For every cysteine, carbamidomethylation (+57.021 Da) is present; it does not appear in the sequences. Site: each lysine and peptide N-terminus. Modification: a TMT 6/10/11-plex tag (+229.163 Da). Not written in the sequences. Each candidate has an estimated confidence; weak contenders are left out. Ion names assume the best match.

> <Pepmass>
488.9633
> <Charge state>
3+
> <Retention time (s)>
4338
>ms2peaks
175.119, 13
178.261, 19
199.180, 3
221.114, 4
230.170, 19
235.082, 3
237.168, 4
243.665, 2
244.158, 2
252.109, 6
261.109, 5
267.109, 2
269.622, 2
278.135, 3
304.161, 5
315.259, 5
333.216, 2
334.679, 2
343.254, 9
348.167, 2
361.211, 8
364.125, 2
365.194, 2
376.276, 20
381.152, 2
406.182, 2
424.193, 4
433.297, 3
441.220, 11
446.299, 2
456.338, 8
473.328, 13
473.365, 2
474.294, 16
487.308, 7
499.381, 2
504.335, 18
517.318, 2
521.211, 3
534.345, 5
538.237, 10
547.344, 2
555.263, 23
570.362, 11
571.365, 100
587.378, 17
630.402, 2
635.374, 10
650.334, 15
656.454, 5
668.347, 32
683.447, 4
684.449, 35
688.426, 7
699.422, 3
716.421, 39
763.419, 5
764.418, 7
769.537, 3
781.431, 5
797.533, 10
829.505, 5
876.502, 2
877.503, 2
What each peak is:
175.119  y1
304.161  y2
441.220  y3
221.114  y3++
555.263  y4
278.135  y4++
668.347  y5
334.679  y5++
781.431  y6
343.254  b1
456.338  b2
571.365  b3
684.449  b4
797.533  b5
424.193  y3-NH3
538.237  y4-NH3
269.622  y4-NH3++
650.334  y5-H2O
763.419  y6-H2O
876.502  y7-H2O
315.259  a1
656.454  a4
769.537  a5
252.109  internal-NH
267.109  internal-HE
365.194  internal-LNH
381.152  internal-NHE
230.170  tag ion
Ranking:
* LLDLLLNHER | 99%
Mods: only the fixed ones
Matched intensity: 57%
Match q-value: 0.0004
Precursor neutral mass: 1463.868 Da
Order not shown by the fragments: none

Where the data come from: organism=Cricetulus griseus. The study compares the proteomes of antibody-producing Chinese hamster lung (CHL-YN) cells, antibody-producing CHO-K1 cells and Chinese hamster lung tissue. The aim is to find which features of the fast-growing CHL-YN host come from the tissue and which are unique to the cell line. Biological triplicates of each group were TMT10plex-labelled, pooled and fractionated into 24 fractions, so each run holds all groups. The enzyme used for digestion was trypsin. Which instrument and fragmentation? Orbitrap Fusion Lumos and HCD.